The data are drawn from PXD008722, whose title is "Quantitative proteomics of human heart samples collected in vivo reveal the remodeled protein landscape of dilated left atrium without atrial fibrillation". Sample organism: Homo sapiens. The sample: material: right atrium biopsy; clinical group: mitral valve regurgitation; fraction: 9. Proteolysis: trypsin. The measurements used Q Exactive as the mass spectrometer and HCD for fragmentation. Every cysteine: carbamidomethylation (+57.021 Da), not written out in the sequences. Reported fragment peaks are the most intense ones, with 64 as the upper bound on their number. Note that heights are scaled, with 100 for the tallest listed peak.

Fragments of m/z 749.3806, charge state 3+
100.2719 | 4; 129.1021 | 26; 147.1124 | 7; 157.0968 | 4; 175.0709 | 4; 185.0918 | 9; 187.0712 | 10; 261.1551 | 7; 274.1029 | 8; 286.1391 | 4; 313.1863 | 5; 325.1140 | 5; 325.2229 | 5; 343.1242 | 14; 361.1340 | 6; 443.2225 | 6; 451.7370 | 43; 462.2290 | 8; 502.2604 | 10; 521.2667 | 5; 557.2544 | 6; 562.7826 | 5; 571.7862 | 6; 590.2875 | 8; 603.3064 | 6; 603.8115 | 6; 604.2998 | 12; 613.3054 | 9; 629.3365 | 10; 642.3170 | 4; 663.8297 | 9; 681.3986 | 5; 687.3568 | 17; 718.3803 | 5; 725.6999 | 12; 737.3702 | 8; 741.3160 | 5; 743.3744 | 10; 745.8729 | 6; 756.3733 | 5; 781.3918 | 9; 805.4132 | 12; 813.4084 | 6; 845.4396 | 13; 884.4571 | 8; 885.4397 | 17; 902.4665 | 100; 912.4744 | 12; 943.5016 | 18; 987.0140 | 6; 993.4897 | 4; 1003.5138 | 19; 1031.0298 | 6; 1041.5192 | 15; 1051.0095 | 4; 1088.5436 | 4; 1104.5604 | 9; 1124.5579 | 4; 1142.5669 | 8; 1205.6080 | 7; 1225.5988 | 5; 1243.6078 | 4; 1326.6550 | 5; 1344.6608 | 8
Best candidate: ADSSPVKAGVETTTPSKQSNNK, 99%
Elemental formula: C92H156N28O37
Calculated monoisotopic mass: 2245.1186 Da
Backbone bonds with an ion: 19 of 21
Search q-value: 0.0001
Matched peaks: 129.1021 [y1-H2O] | 147.1124 [y1] | 157.0968 [internal-GV] | 175.0709 [internal-SS] | 185.0918 [internal-SP] | 187.0712 [b2] | 261.1551 [y2] | 274.1029 [b3] | 286.1391 [internal-GVE] | 313.1863 [internal-PSK] | 325.2229 [internal-PVK] | 343.1242 [b4-H2O] | 361.1340 [b4] | 443.2225 [y8-NH3²⁺] | 451.7370 [y8²⁺] | 462.2290 [y4] | 502.2604 [y9²⁺] | 521.2667 [b11²⁺] | 557.2544 [b6] | 562.7826 [b12-H2O²⁺] | 571.7862 [b12²⁺] | 590.2875 [y5] | 603.3064 [y11²⁺] | 603.8115 [y11²⁺ 13C] | 613.3054 [b13-H2O²⁺] | 642.3170 [internal-PSKQSN] | 663.8297 [b14-H2O²⁺] | 687.3568 [y20³⁺] | 718.3803 [y6] | 725.6999 [y21³⁺] | 743.3744 [p-H2O³⁺] | 745.8729 [y14²⁺] | 781.3918 [y15²⁺] | 805.4132 [y7] | 813.4084 [b9] | 845.4396 [y16²⁺] | 884.4571 [y8-H2O] | 885.4397 [y8-NH3] | 902.4665 [y8] | 912.4744 [b10] | 943.5016 [y18²⁺] | 987.0140 [y19²⁺] | 993.4897 [b20²⁺] | 1003.5138 [y9] | 1041.5192 [b11] | 1104.5604 [y10] | 1124.5579 [b12-H2O] | 1142.5669 [b12] | 1205.6080 [y11] | 1225.5988 [b13-H2O] | 1243.6078 [b13] | 1326.6550 [b14-H2O] | 1344.6608 [b14]